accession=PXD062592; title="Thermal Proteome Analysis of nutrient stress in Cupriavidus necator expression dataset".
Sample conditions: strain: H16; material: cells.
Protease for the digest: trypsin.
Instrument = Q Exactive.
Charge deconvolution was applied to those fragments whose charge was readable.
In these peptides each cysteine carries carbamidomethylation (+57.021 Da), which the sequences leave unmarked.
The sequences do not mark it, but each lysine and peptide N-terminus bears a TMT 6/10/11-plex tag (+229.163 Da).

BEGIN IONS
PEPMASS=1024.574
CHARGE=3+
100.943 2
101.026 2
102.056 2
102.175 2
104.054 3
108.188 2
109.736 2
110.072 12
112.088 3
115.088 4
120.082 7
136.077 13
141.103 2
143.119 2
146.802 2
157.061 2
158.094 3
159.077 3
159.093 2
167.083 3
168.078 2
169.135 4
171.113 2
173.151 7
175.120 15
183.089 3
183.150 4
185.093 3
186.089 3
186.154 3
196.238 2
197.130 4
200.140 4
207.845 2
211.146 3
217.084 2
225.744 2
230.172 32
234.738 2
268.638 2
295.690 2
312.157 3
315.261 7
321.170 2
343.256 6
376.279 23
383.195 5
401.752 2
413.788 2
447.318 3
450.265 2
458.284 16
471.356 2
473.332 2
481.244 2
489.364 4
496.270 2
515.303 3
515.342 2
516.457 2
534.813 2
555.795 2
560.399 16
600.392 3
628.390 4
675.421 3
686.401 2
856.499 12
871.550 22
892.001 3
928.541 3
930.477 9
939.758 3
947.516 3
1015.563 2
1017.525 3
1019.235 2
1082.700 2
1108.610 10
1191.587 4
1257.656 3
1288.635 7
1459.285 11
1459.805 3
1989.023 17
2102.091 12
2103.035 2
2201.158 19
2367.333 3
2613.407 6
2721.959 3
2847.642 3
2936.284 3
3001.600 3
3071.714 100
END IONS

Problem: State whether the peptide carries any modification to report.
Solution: No, none.

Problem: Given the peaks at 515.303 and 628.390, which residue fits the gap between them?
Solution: Observed difference: 113.087. Matching residue: leucine or isoleucine (L/I). Residue mass: 113.084.

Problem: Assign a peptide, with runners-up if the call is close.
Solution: LDGLLDAEGRYEIGQEIVPVDALK
Certainty: near certain, 99%

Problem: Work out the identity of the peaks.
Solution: 3071.714 is parent; 230.172 is tag ion; 376.279 is y1; 871.550 is y6; 2201.158 is b18; 1989.023 is b16; 560.399 is y3; 458.284 is b2; 136.077 is immonium Y; 856.499 is b6; 2102.091 is b17; 1108.610 is y18 2+; 930.477 is b15 2+; 315.261 is a1; 343.256 is b1; 383.195 is internal PVDA; 489.364 is y2; 628.390 is b4; 675.421 is y4; 112.088 is immonium R-NH3; 600.392 is a4; 515.303 is b3; 312.157 is internal PVD; 102.056 is immonium E